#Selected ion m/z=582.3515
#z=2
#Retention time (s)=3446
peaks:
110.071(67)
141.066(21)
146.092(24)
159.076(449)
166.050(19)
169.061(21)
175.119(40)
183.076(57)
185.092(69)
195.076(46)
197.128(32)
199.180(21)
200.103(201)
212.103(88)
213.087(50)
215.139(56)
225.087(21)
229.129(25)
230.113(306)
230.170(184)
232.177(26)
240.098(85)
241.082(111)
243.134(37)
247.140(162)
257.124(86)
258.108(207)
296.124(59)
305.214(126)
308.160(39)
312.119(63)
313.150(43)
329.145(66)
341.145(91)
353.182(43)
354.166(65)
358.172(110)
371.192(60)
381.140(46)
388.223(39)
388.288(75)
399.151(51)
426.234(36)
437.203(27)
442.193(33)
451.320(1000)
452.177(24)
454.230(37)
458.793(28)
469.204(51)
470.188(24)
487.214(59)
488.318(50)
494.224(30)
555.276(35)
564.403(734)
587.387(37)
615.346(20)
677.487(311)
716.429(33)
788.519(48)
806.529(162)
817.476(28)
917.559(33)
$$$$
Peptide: TGAQELLK[TMTpro]
Confidence: very strong
Molecular formula: C45[13C]7H91N11[15N]2O16
Calculated mass: 1162.6882 Da
Explained intensity: 71%
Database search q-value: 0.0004
Species: Mus musculus
Observed mass: 1162.688 Da
Residues the ladder does not order: T1-G2
Matched peaks:
141.066,b2-H2O
159.076,b2
200.103,int(AQ)
212.103,b3-H2O
215.139,int(EL-CO)
230.113,b3
240.098,int(QE-H2O)
243.134,int(EL)
257.124,int(GAQ)
258.108,int(QE)
305.214,tag ion
329.145,int(AQE)
341.145,b4-NH3
353.182,int(QEL-H2O)
358.172,b4
371.192,int(QEL)
451.320,y1
458.793,y5-H2O^2+
469.204,b5-H2O
470.188,b5-NH3
487.214,b5
564.403,y2
677.487,y3
788.519,y4-H2O
806.529,y4
917.559,y5-NH3

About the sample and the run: Biological source: Mus musculus. The proteins underwent trypsin digestion. What were the spectra measured on? Orbitrap Fusion Lumos.